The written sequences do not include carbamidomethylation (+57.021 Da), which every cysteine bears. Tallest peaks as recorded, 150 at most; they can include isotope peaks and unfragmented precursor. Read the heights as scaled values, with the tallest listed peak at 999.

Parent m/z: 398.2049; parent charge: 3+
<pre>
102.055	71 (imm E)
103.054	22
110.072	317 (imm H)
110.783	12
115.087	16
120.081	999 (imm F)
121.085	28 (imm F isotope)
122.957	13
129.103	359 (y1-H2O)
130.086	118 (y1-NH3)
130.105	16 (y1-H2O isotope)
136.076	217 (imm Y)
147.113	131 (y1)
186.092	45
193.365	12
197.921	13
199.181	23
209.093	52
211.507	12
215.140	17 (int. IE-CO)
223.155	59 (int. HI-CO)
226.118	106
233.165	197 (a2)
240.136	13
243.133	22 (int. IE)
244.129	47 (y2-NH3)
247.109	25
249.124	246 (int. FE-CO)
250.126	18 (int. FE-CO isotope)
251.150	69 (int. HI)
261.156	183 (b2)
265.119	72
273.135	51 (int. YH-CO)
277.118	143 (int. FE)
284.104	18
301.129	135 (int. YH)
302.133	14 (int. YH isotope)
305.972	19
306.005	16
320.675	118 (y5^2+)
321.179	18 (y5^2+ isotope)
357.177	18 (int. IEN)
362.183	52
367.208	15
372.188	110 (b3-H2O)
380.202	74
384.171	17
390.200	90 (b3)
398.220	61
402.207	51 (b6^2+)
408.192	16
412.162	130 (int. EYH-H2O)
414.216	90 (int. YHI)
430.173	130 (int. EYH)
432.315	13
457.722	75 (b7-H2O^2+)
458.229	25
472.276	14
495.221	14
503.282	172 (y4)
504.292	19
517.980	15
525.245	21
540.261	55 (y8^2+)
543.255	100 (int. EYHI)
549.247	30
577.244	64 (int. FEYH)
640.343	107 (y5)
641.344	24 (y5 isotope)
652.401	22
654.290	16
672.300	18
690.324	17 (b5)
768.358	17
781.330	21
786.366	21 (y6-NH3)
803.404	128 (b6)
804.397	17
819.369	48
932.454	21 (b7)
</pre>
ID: LFEYHIENK
Est. probability: 99%
Elemental formula: C56H81N13O16
Bonds covered: 8 of 8
Protein: Bifunctional protein GlmU (glmU, Q181B4)
Location: 113-121
Organism: Clostridioides difficile
Residues whose order the peaks leave open: none

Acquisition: The sample originates from Clostridioides difficile 630. Experimental condition: strain: 630; material: spores; extract: total spore proteins, urea 8 M. The protease used was trypsin. For these measurements the instrument was Q Exactive HF and fragmentation was done by HCD.